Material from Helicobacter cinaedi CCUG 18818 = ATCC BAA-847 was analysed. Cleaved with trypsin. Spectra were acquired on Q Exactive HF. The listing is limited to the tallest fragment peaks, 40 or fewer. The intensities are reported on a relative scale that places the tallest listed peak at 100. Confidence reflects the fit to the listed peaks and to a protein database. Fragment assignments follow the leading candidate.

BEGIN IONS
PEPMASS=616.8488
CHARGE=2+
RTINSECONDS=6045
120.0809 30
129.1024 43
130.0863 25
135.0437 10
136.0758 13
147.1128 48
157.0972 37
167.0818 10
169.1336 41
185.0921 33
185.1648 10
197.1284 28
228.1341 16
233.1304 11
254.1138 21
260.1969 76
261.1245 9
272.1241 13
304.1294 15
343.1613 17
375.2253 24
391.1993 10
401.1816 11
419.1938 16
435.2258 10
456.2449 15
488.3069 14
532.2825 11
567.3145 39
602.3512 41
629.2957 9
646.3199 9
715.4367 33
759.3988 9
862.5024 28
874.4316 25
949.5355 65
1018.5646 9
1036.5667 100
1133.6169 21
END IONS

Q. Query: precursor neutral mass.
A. With 1.00728 as the proton mass, (m/z − 1.00728) × 2 = 1231.683 Da.

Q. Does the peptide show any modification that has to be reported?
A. No, there is none to report.

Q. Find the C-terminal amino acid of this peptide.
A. That is lysine (K).

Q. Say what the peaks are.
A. y9 1036.5667, y2 260.1969, y8 949.5355, y1 147.1128, y1-H2O 129.1024, y5 602.3512, a2 169.1336, y10 2+ 567.3145, internal PS-CO 157.0972, y6 715.4367, internal PS 185.0921, immonium F 120.0809, y7 862.5024, b2 197.1284, y1-NH3 130.0863, y3 375.2253, y10 1133.6169, internal PSS-H2O 254.1138, internal NID 343.1613, internal PSSF 419.1938, internal IN 228.1341, internal INID 456.2449, y4 488.3069, internal PSS 272.1241, internal SSFI 435.2258, internal PS-H2O 167.0818, internal PSSFIN 646.3199, y9-H2O 1018.5646

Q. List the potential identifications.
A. VPSSFINIDIK
Estimated probability: 99%